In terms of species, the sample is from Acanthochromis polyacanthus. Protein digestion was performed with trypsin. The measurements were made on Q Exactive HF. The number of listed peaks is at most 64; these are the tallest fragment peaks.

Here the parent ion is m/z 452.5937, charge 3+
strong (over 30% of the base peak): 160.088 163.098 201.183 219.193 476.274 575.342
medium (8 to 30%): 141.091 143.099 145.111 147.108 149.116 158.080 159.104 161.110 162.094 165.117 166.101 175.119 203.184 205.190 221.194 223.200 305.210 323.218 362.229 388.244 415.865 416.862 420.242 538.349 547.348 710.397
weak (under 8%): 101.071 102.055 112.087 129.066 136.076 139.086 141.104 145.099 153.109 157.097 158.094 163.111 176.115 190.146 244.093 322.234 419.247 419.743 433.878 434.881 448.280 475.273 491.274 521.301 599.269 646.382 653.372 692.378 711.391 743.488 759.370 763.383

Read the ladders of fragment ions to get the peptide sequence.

Charge 3+ and m/z 452.5937 put the neutral mass of the precursor at 1354.759 Da.

With water plus a proton (19.018) as the starting point, the y ladder from the C-terminus reads:
y2 538.349: +519.331 = possibly K(+304.21) + S (order not shown)
y3 653.372: +115.023 = D
y4 710.397: +57.025 = G
From the final y ion to the whole peptide (MH+): 645.37 = a gap (residues unknown)

b ladder, read from the N-terminal end, beginning with a proton (1.007):
b1 362.229: +361.222 = G with the terminal +304.21
b2 476.274: +114.045 = N
b3 575.342: +99.068 = V
b4 646.382: +71.040 = A

Reading, N- to C-terminus: (itraq8)-GNVAGD[519.331] (unresolved stretches are given as masses).

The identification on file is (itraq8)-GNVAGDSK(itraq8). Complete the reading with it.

519.331 Da is SK(itraq8), whose residues add up to 519.332.
Whole peptide: calculated 1354.767 Da, measured 1354.759.

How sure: very strong
Fragment assignments: 244.093 = internal AGD; 305.210 = intact tag; 362.229 = b1+; 448.280 = a2+; 476.274 = b2+; 538.349 = y2+; 547.348 = a3+; 575.342 = b3+; 646.382 = b4+; 653.372 = y3+; 692.378 = y4-H2O+; 710.397 = y4+